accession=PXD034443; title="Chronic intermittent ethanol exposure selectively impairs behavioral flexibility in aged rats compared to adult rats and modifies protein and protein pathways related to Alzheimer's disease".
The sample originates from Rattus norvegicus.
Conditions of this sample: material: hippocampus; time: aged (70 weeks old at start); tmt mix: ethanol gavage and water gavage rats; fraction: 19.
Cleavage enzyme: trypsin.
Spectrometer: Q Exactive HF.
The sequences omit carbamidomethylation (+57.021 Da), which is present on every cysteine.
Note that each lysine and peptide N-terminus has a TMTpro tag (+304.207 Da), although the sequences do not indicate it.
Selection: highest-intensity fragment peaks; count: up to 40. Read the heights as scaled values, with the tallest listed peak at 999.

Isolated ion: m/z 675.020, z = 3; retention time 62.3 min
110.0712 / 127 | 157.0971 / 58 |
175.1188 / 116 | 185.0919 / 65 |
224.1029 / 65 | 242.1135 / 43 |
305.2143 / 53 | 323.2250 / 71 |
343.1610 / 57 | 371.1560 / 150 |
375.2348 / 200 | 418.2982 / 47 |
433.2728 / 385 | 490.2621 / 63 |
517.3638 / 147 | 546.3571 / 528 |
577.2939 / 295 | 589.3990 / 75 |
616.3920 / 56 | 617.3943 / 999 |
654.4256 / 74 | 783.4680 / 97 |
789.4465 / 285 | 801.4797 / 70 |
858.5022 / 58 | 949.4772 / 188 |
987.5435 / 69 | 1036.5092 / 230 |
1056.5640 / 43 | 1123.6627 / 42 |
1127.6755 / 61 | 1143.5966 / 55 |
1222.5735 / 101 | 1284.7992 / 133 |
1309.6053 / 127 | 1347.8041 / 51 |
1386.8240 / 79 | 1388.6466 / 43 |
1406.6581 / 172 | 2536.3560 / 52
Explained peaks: 157.0971 = PS-CO internal | 175.1188 = y1 | 185.0919 = PS internal | 224.1029 = PSG-H2O internal | 242.1135 = PSG internal | 305.2143 = intact tag | 371.1560 = PSGE internal | 375.2348 = y3 | 433.2728 = b1 | 490.2621 = y4 | 546.3571 = b2 | 577.2939 = y5 | 589.3990 = a3 | 617.3943 = b3 | 783.4680 = b5-H2O | 789.4465 = y7 | 801.4797 = b5 | 858.5022 = b6 | 949.4772 = y8 | 987.5435 = b7 | 1036.5092 = y9 | 1056.5640 = b8-H2O | 1222.5735 = y11 | 1309.6053 = y12 | 1388.6466 = y13-H2O | 1406.6581 = y13
Peptide matches:
1. QLAPSGESCIVSDSLR | 99%
Modifications: only the fixed ones | Bond coverage: 13 of 15 | Observed mass: 2022.038 Da